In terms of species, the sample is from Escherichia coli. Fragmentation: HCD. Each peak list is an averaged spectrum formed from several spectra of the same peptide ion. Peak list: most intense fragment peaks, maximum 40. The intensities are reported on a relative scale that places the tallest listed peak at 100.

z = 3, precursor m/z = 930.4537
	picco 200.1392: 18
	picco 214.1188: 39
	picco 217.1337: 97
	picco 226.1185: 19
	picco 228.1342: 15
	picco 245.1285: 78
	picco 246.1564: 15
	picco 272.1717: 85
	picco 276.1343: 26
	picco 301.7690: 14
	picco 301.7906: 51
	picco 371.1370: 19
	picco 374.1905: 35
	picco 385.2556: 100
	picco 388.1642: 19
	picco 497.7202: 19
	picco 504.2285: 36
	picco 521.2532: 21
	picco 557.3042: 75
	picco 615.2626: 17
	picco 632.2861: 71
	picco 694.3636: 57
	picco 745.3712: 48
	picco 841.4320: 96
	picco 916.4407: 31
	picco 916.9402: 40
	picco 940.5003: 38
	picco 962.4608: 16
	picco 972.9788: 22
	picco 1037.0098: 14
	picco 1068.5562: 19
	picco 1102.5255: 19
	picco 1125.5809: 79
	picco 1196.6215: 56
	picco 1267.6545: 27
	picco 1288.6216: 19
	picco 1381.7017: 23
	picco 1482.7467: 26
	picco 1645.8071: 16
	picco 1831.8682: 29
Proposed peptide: NVPFQMQIGEYTNAAGQVFHGDIPR - high, 99%
Calculated monoisotopic mass: 2788.3391 Da | Cleavages seen: 18 of 24 | Order not fixed by the main ion series: N1-V2, P3-Q5, G9-E10, G21-D22, P24-R25
Identified fragments:
- internal-QV-CO, 200.1392
- b2, 214.1188
- internal-PF-CO, 217.1337
- internal-QV, 228.1342
- internal-PF, 245.1285
- y2, 272.1717
- internal-FQ, 276.1343
- y3, 385.2556
- internal-QMQ, 388.1642
- internal-PFQM, 504.2285
- y5, 557.3042
- internal-PFQMQ, 632.2861
- y6, 694.3636
- internal-PFQMQI, 745.3712
- y7, 841.4320
- y17++, 916.4407
- y17++ isotope, 916.9402
- y8, 940.5003
- y18++, 972.9788
- y19++, 1037.0098
- y9, 1068.5562
- y20++, 1102.5255
- y10, 1125.5809
- y11, 1196.6215
- y12, 1267.6545
- y23++, 1288.6216
- y13, 1381.7017
- y14, 1482.7467
- y15, 1645.8071
- y17, 1831.8682